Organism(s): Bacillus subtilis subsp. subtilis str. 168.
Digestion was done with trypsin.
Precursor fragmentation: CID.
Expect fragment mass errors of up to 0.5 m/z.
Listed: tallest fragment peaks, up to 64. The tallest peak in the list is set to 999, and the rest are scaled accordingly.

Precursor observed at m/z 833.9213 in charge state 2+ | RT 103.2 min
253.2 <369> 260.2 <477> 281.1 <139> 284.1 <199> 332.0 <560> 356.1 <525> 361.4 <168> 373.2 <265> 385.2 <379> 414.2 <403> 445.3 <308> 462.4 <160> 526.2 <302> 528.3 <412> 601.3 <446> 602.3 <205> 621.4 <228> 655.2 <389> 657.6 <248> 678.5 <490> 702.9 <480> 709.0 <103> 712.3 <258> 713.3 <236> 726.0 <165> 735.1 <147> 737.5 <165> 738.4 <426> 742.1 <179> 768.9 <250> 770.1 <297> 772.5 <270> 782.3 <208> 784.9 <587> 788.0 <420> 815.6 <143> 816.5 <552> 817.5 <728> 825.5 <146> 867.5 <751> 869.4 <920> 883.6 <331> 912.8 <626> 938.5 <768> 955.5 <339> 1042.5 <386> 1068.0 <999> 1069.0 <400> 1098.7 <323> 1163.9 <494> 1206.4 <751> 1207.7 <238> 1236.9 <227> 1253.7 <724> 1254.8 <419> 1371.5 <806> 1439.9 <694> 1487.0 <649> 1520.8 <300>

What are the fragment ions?
y7 at 867.5; y10 at 1253.7; y12 at 1439.9; y2 at 260.2; y6 at 738.4; y10 iso1 at 1254.8; b4 at 414.2; b13 at 1520.8; a7 at 772.5; b7-H2O at 782.3; y3 at 361.4; y4 at 462.4

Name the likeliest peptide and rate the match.
LNGEWSLEEFTTLK, very strong, 99%